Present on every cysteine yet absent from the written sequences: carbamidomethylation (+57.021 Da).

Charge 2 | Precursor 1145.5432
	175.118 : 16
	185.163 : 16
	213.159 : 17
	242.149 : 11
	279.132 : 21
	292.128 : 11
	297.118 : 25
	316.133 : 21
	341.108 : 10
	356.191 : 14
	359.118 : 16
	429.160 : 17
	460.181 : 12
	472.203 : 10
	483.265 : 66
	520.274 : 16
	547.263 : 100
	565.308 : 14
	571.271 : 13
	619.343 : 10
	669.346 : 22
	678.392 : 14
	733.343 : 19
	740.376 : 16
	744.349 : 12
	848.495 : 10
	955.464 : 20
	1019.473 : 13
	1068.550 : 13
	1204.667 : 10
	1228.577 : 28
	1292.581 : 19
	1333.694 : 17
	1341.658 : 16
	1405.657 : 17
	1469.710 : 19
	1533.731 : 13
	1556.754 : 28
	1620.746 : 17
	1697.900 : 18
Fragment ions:
175.12 → y_1 +R
547.26 → y_5
733.34 → y_6 +W
1019.47 → y_9 +SQA
1292.58 → y_11 +CL
1405.66 → y_12 +L
1533.73 → y_14 +GA
1620.75 → y_15 +S
213.16 → b_2 +VL
571.27 → b_6
483.27 → y_5-CH4SO
669.35 → y_6-CH4SO
740.38 → y_7-CH4SO
955.46 → y_9-CH4SO
1068.55 → y_10-CH4SO
1228.58 → y_11-CH4SO
1556.75 → y_15-CH4SO
1469.71 → b_15-NH3
185.16 → a_2
242.15 → internal-GAL
359.12 → internal-EGGD
Candidate: VLEGGDVSGALCLSQAWPGM(+15.99)AR
Confidence: high
Molecular formula: C97H156N28O32S2 | Bond coverage: 10 of 21 | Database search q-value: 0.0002 | Precursor neutral mass: 2289.072 Da

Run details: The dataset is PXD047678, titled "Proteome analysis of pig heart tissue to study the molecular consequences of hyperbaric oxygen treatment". Sample species: Sus scrofa domesticus. The study asks whether oxygen availability controls OXPHOS enzyme assembly and activity in subsarcolemmal and interfibrillar cardiac mitochondria. Piglets were ventilated under normobaric (control) or hyperbaric hyperoxic (HBO) conditions for 240 min. This dataset is a full tissue proteome of heart tissue, split into a Triton-insoluble myofilament pellet and a soluble supernatant, used to check for general tissue remodeling. The sample: material: heart tissue (left ventricle); treatment: control (normobaric ventilation); extract: Triton X-100 insoluble pellet (myofilaments). Protease used: trypsin. Acquired on Q Exactive with HCD.